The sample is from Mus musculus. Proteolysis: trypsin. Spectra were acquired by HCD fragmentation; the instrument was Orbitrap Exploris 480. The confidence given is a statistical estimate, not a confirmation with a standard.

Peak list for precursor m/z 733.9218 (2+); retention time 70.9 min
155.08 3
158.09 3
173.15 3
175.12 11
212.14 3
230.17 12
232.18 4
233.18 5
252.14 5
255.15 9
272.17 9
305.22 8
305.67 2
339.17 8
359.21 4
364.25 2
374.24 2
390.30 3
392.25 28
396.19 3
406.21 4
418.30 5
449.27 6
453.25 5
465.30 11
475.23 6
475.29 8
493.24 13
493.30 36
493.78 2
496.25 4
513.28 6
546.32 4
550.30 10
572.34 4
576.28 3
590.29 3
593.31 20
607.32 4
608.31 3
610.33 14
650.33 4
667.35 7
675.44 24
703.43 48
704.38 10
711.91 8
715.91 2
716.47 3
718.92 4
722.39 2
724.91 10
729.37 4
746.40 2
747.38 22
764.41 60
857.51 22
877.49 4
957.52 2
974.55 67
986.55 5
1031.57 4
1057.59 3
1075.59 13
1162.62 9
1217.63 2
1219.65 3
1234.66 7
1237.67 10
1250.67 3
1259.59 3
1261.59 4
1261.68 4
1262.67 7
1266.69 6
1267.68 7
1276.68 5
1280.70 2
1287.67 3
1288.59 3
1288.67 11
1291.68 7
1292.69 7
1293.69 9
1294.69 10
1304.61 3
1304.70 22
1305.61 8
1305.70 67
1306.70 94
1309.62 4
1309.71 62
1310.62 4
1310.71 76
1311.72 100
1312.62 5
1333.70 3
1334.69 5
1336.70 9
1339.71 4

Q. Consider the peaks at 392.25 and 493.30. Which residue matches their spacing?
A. Gap of 101.05 observed, consistent with residue mass 101.05 for threonine (T).

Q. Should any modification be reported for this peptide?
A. Reportable modification: yes; a TMTpro tag on the N-terminus.

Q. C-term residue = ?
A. Arginine (R).

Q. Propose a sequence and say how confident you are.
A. (tmtpro)-STPLPGPPGSPR
Confidence in the match: 0.99

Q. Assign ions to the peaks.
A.
175.12 → y1+
272.17 → y2+
359.21 → y3+
513.28 → y5+
610.33 → y6+
305.67 → y6++
667.35 → y7+
764.41 → y8+
877.49 → y9+
974.55 → y10+
1075.59 → y11+
392.25 → b1+
493.30 → b2+
703.43 → b4+
857.51 → b6+
158.09 → y1-NH3+
255.15 → y2-NH3+
496.25 → y5-NH3+
593.31 → y6-NH3+
650.33 → y7-NH3+
746.40 → y8-H2O+
747.38 → y8-NH3+
957.52 → y10-NH3+
1057.59 → y11-H2O+
475.29 → b2-H2O+
572.34 → b3-H2O+
364.25 → a1+
465.30 → a2+
675.44 → a4+
724.91 → prec-H2O++
252.14 → internal PGP
339.17 → internal PPGS
406.21 → internal PGPPG
493.24 → internal PGPPGS
305.22 → cleaved tag

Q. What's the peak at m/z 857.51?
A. The ion b6+ accounts for m/z 857.51: the first 6 residues (STPLPG), charge 1+.

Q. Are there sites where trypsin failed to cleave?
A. No missed cleavages.

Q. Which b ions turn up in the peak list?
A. b1, b2, b4 and b6.

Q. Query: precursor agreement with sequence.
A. Since the calculated m/z is 733.9180, the error works out to +5.2 ppm.